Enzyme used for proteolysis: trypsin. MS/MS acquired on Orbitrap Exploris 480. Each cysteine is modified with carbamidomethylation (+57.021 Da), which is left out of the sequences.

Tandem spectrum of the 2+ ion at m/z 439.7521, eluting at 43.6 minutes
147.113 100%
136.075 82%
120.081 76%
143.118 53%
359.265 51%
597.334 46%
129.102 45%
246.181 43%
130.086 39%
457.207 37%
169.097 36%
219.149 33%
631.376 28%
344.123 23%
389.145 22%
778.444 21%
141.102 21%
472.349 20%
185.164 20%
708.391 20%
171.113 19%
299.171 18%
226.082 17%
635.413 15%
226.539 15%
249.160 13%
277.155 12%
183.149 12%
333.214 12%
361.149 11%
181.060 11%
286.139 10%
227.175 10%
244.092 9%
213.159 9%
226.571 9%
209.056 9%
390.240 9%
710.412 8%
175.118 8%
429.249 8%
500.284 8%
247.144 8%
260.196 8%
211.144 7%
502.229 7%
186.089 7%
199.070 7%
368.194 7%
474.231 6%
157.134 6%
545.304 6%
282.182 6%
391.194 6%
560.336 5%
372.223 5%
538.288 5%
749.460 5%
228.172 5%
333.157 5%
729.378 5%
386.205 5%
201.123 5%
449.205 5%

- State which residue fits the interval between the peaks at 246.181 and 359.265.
  The two peaks differ by 113.084; this matches leucine or isoleucine (L/I), residue mass 113.084.

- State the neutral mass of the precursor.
  877.490 Da, the result of (m/z minus 1.00728) times 2.

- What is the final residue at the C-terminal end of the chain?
  Lysine, written K.

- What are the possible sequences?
  ENYILVK (confident)

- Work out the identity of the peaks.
  y1-H2O = 129.102, y1-NH3 = 130.086, Y immonium = 136.075, y1 = 147.113, b2-H2O = 226.082, y2-H2O = 228.172, b2 = 244.092, y2 = 246.181, y3 = 359.265, b3-H2O = 389.145, internal YIL = 390.240, y4 = 472.349, b4-H2O = 502.229, y5 = 635.413, y6 = 749.460
Probable co-eluting peptide: VFANISVK/2 at m/z 439.26, with b2 = 247.144, y3 = 333.214, b5 = 545.304, y5 = 560.336, y6 = 631.376, y7 = 778.444